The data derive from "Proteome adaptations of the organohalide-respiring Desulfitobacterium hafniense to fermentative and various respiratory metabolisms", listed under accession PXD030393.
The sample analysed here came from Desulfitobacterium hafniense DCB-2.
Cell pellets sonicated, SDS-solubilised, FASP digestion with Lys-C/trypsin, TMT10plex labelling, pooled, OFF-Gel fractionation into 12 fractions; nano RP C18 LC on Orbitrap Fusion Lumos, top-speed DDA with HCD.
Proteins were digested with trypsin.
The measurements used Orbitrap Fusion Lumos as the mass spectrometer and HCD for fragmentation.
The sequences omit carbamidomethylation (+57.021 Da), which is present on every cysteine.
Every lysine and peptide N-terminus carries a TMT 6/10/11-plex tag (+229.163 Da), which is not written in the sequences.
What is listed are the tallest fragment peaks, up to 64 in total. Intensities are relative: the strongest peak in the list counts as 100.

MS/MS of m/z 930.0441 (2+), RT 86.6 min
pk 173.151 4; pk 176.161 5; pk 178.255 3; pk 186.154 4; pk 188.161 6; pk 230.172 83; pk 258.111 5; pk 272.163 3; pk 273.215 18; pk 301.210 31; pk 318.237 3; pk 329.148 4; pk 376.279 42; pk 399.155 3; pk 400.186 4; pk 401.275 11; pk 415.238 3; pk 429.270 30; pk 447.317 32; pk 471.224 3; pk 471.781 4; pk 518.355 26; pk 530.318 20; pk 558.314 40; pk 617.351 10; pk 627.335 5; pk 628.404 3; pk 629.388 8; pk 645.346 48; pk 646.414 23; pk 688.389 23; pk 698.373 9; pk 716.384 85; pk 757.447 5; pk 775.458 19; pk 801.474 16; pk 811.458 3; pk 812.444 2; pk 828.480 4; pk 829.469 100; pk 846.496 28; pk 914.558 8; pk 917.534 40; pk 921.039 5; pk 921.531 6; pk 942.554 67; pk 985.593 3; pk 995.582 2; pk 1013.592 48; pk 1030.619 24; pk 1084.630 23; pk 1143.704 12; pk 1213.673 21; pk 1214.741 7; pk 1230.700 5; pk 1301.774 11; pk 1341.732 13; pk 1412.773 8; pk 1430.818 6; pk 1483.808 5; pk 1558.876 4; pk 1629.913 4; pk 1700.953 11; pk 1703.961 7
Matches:
1) AQESALLAAEQAAK 99%
Mods: only the fixed ones | Calculated monoisotopic mass: 1858.0566 Da | Error: +9.2 ppm | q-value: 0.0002 | Protein: Methylenetetrahydrofolate reductase (Dhaf_0077, B8FY41) | Location: 31-44 | Taxon: Desulfitobacterium hafniense | Neutral mass: 1858.074 Da | Order not fixed by the main ion series: none
Fragment assignments: y1 at 376.279, y2 at 447.317, y3 at 518.355, y4 at 646.414, y5 at 775.458, y6 at 846.496, y7 at 917.534, y8 at 1030.619, y9 at 1143.704, y10 at 1214.741, y11 at 1301.774, y12 at 1430.818, y13 at 1558.876, b1 at 301.210, b2 at 429.270, b3 at 558.314, b4 at 645.346, b5 at 716.384, b6 at 829.469, b7 at 942.554, b8 at 1013.592, b9 at 1084.630, b10 at 1213.673, b11 at 1341.732, b12 at 1412.773, b13 at 1483.808, y4-18 at 628.404, y4-17 at 629.388, y5-18 at 757.447, y6-18 at 828.480, b4-18 at 627.335, b5-18 at 698.373, b6-18 at 811.458, b6-17 at 812.444, b8-18 at 995.582, a1 at 273.215, a2 at 401.275, a3 at 530.318, a4 at 617.351, a5 at 688.389, a6 at 801.474, a7 at 914.558, a8 at 985.593, prec-18^2 at 921.039, prec-17^2 at 921.531, int. QE at 258.111, int. SAL at 272.163, int. AEQ at 329.148, int. AAEQ at 400.186, cleaved tag at 230.172